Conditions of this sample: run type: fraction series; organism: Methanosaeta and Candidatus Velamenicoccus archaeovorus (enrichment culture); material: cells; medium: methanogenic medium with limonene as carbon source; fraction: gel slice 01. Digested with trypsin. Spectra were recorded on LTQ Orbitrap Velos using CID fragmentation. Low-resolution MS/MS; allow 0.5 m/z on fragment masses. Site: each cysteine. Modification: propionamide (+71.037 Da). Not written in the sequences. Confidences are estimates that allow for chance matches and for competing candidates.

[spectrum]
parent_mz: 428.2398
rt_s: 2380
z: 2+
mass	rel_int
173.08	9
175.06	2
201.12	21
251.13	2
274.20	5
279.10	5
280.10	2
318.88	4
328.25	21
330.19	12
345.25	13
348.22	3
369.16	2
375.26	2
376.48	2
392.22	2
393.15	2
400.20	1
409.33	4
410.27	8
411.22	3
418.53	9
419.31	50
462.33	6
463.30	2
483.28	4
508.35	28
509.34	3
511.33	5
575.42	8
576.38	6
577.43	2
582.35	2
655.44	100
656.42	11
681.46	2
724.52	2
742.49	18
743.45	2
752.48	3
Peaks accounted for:
175.06 y1
274.20 y2
345.25 y3
508.35 y4
655.44 y5
742.49 y6
201.12 b2
348.22 b3
511.33 b4
582.35 b5
681.46 b6
330.19 b3-18
173.08 a2
483.28 a4
328.25 y3-17 or y5^2
419.31 p-18^2
509.34 y4 iso1
656.42 y5 iso1
743.45 y6 iso1
Candidate sequences:
1. LSFYAVR [0.99]
Molecular formula: C41H62N10O10
Monoisotopic mass: 854.4650 Da
Explained intensity: 81%
Bonds covered: 6 of 6
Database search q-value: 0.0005
Neutral mass: 854.465 Da
Order taken from the database: none